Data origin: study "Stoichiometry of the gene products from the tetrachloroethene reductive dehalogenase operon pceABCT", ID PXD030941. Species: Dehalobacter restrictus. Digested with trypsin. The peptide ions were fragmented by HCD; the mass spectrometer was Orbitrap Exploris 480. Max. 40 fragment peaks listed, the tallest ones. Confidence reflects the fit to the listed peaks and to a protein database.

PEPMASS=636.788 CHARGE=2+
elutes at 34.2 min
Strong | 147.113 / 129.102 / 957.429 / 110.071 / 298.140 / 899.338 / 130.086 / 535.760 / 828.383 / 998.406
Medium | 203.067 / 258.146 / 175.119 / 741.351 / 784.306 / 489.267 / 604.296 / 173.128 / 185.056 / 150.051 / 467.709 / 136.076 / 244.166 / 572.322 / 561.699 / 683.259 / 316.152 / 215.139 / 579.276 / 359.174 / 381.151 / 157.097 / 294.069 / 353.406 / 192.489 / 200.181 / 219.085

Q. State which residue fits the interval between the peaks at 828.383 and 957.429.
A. The gap equals 129.046 and corresponds to glutamate (E), which has a residue mass of 129.043.

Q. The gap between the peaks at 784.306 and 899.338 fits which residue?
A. The interval measures 115.032 and matches aspartate (D), residue mass 115.027.

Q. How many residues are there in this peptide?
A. 11 amino acid residues.

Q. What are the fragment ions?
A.
m/z 110.071: imm. H
m/z 129.102: y1-H2O+
m/z 130.086: y1-NH3+
m/z 147.113: y1+
m/z 185.056: b2-H2O+
m/z 203.067: b2+
m/z 258.146: y2-NH3+
m/z 298.140: b3-H2O+
m/z 316.152: b3+
m/z 489.267: y4+
m/z 535.760: y9++
m/z 579.276: y10++
m/z 604.296: y5+
m/z 741.351: y6+
m/z 784.306: b7+
m/z 828.383: y7+
m/z 899.338: b8+
m/z 957.429: y8+
m/z 998.406: b9+

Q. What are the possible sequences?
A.
- DSLESHDDVQK - 0.99